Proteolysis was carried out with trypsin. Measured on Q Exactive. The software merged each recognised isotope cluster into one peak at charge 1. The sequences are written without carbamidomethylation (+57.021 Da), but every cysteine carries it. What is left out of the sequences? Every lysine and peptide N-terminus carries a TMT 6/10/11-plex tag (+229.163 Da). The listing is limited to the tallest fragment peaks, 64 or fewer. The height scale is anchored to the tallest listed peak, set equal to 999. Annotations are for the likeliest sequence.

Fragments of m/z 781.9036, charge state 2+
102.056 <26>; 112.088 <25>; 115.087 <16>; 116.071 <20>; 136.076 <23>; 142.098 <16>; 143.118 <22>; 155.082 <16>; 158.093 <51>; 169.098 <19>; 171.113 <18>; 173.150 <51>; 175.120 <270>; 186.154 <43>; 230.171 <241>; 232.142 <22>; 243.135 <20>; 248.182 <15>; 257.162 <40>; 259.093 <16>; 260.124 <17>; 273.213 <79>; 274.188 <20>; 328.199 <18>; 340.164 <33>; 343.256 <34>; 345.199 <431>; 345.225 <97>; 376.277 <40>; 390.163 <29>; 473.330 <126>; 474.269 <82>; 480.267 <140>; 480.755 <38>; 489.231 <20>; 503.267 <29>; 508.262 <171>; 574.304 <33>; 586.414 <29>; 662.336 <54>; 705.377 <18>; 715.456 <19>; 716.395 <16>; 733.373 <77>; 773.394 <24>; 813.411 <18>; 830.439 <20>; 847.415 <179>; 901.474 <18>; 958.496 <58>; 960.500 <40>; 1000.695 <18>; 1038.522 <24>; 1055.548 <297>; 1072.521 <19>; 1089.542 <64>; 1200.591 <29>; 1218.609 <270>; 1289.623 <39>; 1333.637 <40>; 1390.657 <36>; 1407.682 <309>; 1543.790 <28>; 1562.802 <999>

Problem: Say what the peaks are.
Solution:
175.12,y1
274.19,y2
345.23,y3
474.27,y4
716.40,y6
830.44,y7
901.47,y8
958.50,y9
1055.55,y10
1218.61,y11
345.20,b1
508.26,b2
662.34,b4
733.37,b5
847.42,b6
960.50,b7
1089.54,b8
1289.62,b10
158.09,y1-NH3
257.16,y2-NH3
328.20,y3-NH3
813.41,y7-NH3
1038.52,y10-NH3
1072.52,b8-NH3
480.27,a2
705.38,a5
773.39,p-NH3++
1562.80,p
143.12,int(AV-CO)
155.08,int(PG)
171.11,int(AV)
243.14,int(LE)
259.09,int(EE)
340.16,int(PGAN)
102.06,immonium E
112.09,immonium R-NH3
136.08,immonium Y
230.17,tag ion

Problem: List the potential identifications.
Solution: DYPGANLEEAVR
P(correct): 99%

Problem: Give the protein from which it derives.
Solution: Aldo/keto reductase (H16_B2508, Q0JY84), residues 126 to 137.

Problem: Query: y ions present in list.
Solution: y1, y2, y3, y4, y6, y7, y8, y9, y10 and y11.

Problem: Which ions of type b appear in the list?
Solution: b1, b2, b4, b5, b6, b7, b8 and b10.